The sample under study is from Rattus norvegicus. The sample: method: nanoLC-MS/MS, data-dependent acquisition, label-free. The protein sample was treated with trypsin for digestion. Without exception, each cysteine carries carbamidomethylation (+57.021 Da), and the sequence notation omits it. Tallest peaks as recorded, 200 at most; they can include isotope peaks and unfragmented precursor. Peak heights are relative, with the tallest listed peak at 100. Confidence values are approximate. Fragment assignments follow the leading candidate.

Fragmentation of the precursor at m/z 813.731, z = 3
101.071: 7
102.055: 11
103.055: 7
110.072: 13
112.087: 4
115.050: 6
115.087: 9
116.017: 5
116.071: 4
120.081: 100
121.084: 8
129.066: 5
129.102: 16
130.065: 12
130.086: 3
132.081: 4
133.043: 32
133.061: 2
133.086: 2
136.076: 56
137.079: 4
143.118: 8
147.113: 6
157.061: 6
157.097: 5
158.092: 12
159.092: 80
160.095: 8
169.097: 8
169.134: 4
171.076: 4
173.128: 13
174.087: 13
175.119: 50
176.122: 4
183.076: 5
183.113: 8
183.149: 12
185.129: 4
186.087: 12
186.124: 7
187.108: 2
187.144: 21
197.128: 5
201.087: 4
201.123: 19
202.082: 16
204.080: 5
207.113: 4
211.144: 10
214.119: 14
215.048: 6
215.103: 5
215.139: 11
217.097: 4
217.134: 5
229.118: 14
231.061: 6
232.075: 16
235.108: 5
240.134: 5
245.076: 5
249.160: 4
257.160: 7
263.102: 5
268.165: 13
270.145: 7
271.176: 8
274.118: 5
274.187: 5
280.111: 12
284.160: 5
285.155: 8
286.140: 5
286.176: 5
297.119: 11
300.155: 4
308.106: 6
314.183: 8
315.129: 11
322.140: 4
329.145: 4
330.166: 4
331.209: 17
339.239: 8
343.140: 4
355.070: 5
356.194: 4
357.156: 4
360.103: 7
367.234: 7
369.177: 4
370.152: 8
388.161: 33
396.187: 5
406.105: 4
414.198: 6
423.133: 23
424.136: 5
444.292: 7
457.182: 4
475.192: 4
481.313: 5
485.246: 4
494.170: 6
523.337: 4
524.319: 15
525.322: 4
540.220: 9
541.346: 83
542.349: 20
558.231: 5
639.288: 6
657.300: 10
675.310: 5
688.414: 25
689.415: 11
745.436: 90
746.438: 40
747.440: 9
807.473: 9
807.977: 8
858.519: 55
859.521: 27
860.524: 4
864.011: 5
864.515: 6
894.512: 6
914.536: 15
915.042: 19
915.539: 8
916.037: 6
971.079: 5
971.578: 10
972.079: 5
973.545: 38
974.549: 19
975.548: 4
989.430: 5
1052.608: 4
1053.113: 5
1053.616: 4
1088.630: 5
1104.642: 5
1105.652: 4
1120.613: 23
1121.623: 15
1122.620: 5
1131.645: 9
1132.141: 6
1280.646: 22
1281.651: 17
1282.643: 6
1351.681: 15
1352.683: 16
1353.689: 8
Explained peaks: 175.119 [y1], 274.187 [y2], 331.209 [y3], 444.292 [y4], 541.346 [y5], 271.176 [y5++], 688.414 [y6], 745.436 [y7], 858.519 [y8], 973.545 [y9], 1120.613 [y10], 1280.646 [y11], 1351.681 [y12], 202.082 [b2], 388.161 [b3], 475.192 [b4], 675.310 [b6], 989.430 [b9], 158.092 [y1-NH3], 257.160 [y2-NH3], 314.183 [y3-NH3], 524.319 [y5-NH3], 370.152 [b3-H2O], 457.182 [b4-H2O], 558.231 [b5-H2O], 657.300 [b6-H2O], 174.087 [a2], 129.102 [internal GV-CO], 157.097 [internal GV], 173.128 [internal TV-CO], 183.076 [internal EA-H2O], 183.113 [internal TV-H2O], 183.149 [internal PL-CO], 186.087 [internal AN], 186.124 [internal NV-CO], 201.087 [internal EA], 201.123 [internal TV], 204.080 [internal AC-CO], 211.144 [internal PL], 214.119 [internal NV], 229.118 [internal VE], 232.075 [internal AC], 235.108 [internal FD-CO], 263.102 [internal FD], 268.165 [internal PLG], 274.118 [internal SW], 280.111 [internal CF-CO], 285.155 [internal ANV], 286.140 [internal DLG], 297.119 [internal EAN-H2O], 300.155 [internal VEA], 308.106 [internal CF], 315.129 [internal EAN], 330.166 [internal TVE], 356.194 [internal ANVA], 367.234 [internal PLGV], 414.198 [internal VEAN], 423.133 [internal CFD], 494.170 [internal ACFD], 102.055 [immonium E], 112.087 [immonium R-NH3], 120.081 [immonium F], 133.043 [immonium C(cam)], 159.092 [immonium W], 121.084 [immonium F iso1], 160.095 [immonium W iso1], 176.122 [y1 iso1], 424.136 [internal CFD iso1], 525.322 [y5-NH3 iso1], 542.349 [y5 iso1], 689.415 [y6 iso1], 746.438 [y7 iso1], 747.440 [y7 iso2], 859.521 [y8 iso1], 860.524 [y8 iso2], 974.549 [y9 iso1], 975.548 [y9 iso2], 1121.623 [y10 iso1], 1122.620 [y10 iso2], 1281.651 [y11 iso1], 1282.643 [y11 iso2], 1352.683 [y12 iso1], 1353.689 [y12 iso2]
Proposed sequence: NSWSTVEANVACFDLGFPLGVR (99%)
Elemental formula: C109H163N29O33S | Calculated mass: 2438.1689 Da | Matched intensity: 73% | From protein: Complement factor I (Cfi, Q9WUW3) | Protein positions: 146-167 | Precursor neutral mass: 2438.171 Da | Order not fixed by the main ion series: N1-S2, T5-V6, E7-N9